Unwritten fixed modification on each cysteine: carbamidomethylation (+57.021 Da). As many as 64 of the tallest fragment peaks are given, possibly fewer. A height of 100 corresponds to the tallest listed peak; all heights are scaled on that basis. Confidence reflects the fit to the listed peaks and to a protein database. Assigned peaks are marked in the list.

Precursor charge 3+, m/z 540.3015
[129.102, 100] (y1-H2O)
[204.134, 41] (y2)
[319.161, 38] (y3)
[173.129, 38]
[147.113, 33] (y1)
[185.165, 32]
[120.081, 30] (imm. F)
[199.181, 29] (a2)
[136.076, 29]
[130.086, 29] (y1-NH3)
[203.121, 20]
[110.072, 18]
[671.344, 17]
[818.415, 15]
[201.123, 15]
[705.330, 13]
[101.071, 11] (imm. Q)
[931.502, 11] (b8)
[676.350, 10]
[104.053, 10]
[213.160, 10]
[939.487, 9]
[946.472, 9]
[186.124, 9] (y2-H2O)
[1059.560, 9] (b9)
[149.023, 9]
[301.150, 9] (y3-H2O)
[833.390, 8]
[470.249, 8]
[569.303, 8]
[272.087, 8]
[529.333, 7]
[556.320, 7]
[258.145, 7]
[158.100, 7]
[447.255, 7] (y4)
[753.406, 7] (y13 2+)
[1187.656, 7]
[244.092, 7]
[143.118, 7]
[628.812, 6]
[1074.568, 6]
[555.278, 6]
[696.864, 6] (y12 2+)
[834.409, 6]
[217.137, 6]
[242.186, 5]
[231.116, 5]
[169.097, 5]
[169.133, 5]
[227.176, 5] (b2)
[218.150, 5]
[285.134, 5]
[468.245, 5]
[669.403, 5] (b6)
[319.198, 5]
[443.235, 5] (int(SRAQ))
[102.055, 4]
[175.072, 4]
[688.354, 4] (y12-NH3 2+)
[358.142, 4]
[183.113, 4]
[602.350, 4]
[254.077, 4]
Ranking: {"ILSRAQFDQLKDGK": "secure, 99%"}
PTMs: none; Chemical formula: C71H119N21O22; Calculated monoisotopic mass: 1617.8839 Da; Precursor mass error: -0.7 ppm; Intensity explained: 47%; Bonds covered: 9 of 13; Protein: Plectin (Plec, Q9QXS1); Location: 3466-3479; Protein's organism: Mus musculus; Neutral mass: 1617.883 Da; Stretches of unproven order: S3-Q6, F7-D8

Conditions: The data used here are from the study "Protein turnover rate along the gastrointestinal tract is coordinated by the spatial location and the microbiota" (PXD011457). This one is from Mus musculus. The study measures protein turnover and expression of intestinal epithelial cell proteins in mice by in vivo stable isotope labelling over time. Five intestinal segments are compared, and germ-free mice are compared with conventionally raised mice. Conditions of this sample: fraction: SAX fraction pH 11. Proteolytic enzyme: trypsin. Ion dissociation was performed by HCD.